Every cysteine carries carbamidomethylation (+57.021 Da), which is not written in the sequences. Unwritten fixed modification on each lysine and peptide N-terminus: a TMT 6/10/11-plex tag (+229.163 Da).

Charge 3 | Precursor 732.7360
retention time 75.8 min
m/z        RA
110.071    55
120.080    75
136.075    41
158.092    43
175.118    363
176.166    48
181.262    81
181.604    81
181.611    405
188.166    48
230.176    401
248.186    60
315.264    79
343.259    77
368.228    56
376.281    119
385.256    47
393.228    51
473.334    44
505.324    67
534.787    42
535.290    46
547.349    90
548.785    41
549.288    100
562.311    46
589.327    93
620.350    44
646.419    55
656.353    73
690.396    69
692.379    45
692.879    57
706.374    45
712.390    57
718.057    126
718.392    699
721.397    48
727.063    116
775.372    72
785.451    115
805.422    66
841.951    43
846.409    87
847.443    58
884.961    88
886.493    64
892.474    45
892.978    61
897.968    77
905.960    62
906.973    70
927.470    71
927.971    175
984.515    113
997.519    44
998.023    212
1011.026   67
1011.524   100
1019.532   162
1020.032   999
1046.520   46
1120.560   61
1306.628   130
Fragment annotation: 175.12 = y1; 385.26 = y3; 785.45 = y7; 393.23 = y7++; 886.49 = y8; 927.47 = y17++; 343.26 = b1; 547.35 = b3; 646.42 = b4; 158.09 = y1-NH3; 368.23 = y3-NH3; 315.26 = a1; 727.06 = parent-NH3+++; 120.08 = imm F
Best match: LGFVNQGEITTPTTTPIR, carrying a sodium ion in place of a proton (+21.982 Da) at an undetermined site, possible, 40%
Neutral mass: 2195.186 Da

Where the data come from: Origin (species): Escherichia coli. The sample: strain: DH5-alpha; material: cell lysate digest; medium: LB broth. The peptides result from digestion with trypsin. MS instrument: Orbitrap Fusion | fragmentation: HCD.